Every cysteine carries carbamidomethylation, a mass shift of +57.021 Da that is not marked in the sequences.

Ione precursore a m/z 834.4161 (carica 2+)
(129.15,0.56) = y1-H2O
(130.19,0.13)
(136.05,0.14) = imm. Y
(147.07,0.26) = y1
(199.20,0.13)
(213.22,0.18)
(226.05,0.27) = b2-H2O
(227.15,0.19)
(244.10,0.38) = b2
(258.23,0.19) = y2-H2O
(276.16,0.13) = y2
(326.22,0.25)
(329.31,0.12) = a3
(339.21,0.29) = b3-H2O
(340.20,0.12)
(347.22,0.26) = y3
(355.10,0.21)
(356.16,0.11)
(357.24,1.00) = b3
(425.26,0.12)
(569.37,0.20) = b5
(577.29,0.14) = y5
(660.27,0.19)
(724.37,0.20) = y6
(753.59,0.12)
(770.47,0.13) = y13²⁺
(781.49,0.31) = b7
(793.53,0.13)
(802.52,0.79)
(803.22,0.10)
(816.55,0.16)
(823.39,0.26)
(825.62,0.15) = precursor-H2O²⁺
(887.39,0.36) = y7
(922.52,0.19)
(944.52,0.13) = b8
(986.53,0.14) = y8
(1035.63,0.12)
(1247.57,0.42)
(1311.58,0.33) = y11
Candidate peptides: {"KDLPDLVYM[Oxidation]TEAEK": "firm, 99%"}
Chemical formula: C73H118N16O26S
Theoretical neutral mass: 1666.8124 Da
Precursor error: +3.2 ppm
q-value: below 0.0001
Measured neutral mass: 1666.818 Da
Order not fixed by the main ion series: P4-D5, T10-E11

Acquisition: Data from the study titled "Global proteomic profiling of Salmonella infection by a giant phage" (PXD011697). Material from Salmonella phage SPN3US was analysed. Sample details: material: cells; medium: M9CA medium with glucose. Digestion was done with trypsin. Acquisition was done on Orbitrap Fusion Lumos. Fragment masses are of low resolution, good to about 0.5 m/z.